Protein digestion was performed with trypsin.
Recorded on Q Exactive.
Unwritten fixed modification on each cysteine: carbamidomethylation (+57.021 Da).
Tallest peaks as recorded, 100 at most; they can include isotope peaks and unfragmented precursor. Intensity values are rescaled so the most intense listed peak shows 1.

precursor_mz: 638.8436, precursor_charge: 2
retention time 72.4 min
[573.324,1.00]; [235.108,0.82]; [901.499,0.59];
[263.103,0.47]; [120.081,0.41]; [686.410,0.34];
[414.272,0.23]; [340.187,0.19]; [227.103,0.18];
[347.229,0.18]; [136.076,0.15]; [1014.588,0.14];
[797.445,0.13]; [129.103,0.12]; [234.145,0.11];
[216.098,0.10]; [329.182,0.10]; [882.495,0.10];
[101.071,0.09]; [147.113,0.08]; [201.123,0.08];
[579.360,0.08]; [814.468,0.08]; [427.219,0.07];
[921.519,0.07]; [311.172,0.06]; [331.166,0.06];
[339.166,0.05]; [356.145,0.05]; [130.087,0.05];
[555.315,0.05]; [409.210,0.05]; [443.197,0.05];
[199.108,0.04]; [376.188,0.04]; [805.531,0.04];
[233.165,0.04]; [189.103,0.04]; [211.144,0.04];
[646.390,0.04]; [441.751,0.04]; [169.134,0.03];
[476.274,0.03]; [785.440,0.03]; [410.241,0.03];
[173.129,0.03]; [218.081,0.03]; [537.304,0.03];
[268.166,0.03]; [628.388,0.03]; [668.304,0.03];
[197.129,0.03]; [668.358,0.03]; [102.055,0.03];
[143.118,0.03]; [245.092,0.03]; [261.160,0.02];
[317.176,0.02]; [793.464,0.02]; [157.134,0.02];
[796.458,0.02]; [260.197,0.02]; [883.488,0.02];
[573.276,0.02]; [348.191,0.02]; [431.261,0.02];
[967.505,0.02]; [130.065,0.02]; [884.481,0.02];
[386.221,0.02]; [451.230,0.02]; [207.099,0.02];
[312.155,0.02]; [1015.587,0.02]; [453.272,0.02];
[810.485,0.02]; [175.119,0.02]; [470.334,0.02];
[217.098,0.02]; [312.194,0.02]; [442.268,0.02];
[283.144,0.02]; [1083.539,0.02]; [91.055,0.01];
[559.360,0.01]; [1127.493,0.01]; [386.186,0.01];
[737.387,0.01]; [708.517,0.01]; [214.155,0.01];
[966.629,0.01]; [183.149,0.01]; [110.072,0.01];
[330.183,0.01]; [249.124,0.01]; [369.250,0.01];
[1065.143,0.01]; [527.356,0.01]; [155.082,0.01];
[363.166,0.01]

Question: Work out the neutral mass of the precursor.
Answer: 1275.673 Da, found by subtracting 1.00728 from the m/z and multiplying the difference by 2.

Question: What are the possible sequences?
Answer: N(deam)FLSQLPELSK
Estimated confidence: firm

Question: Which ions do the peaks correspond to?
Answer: 573.324 [y5] | 235.108 [a2] | 901.499 [y8] | 263.103 [b2] | 120.081 [F immonium] | 686.410 [y6] | 340.187 [LPE internal] | 227.103 [PE internal] | 347.229 [y3] | 1014.588 [y9] | 797.445 [y7-NH3] | 129.103 [y1-H2O] | 234.145 [y2] | 216.098 [SQ internal] | 329.182 [LSQ internal] | 101.071 [Q immonium] | 147.113 [y1] | 201.123 [LS internal] | 814.468 [y7] | 427.219 [PELS internal] | 311.172 [LSQ-H2O internal] | 130.087 [y1-NH3] | 555.315 [y5-H2O] | 199.108 [PE-CO internal] | 376.188 [b3] | 233.165 [FL-CO internal] | 211.144 [LP internal] | 476.274 [y4] | 173.129 [LS-CO internal] | 102.055 [E immonium] | 245.092 [b2-H2O] | 261.160 [FL internal] | 796.458 [y7-H2O] | 348.191 [a3] | 884.481 [y8-NH3] | 1015.587 [y9 iso1] | 453.272 [LPEL internal] | 442.268 [LSQL internal] | 183.149 [LP-CO internal] | 330.183 [LSQ internal iso1]

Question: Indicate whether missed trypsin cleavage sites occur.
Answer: No missed cleavages.

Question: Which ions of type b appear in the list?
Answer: b2 and b3.